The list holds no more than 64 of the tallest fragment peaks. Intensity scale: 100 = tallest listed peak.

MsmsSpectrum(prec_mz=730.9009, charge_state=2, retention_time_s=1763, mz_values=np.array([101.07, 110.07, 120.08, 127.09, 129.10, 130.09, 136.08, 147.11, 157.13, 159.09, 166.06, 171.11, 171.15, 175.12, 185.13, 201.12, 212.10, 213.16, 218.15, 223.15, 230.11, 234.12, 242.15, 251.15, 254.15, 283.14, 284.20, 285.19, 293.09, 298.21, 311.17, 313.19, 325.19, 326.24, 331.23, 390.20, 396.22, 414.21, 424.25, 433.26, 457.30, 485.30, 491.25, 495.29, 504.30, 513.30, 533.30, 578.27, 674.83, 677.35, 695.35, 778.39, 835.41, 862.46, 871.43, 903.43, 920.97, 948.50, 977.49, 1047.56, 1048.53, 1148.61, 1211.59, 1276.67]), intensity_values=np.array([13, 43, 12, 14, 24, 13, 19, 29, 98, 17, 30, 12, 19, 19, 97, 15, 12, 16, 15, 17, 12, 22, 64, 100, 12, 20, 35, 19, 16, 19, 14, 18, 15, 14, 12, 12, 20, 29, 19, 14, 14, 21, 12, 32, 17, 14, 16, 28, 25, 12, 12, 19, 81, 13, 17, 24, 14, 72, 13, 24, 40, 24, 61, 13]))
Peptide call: ALGATVIGTVSTNEK
Chance of being right: 0.99
Other contenders: n/a
PTMs: none
Chemical formula: C62H109N17O23
Error: -0.7 ppm
Explained intensity: 50%
Cleavages seen: 12 of 14
Termini: one end was not made by the enzyme
Order taken from the database: A1-L2, N13-E14
Annotation: y1-H2O = 129.10, y1-NH3 = 130.09, y1 = 147.11, a2 = 157.13, int LG = 171.11, b2 = 185.13, int TV = 201.12, int GAT-H2O = 212.10, int VI = 213.16, int GAT = 230.11, b3 = 242.15, a4 = 285.19, b4 = 313.19, y3 = 390.20, b5-H2O = 396.22, a6 = 485.30, y4 = 491.25, b6-H2O = 495.29, b6 = 513.30, y5 = 578.27, y6 = 677.35, y7 = 778.39, y8 = 835.41, y9 = 948.50, y10 = 1047.56, y11 = 1148.61, y13 = 1276.67

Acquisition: The sample was taken from Arabidopsis thaliana. Sample details: material: anthers; time: flower stage 12-15; genotype: wild type; extract: anti-FLAG immunoprecipitation. enzyme=trypsin. Which instrument and fragmentation? LTQ and HCD.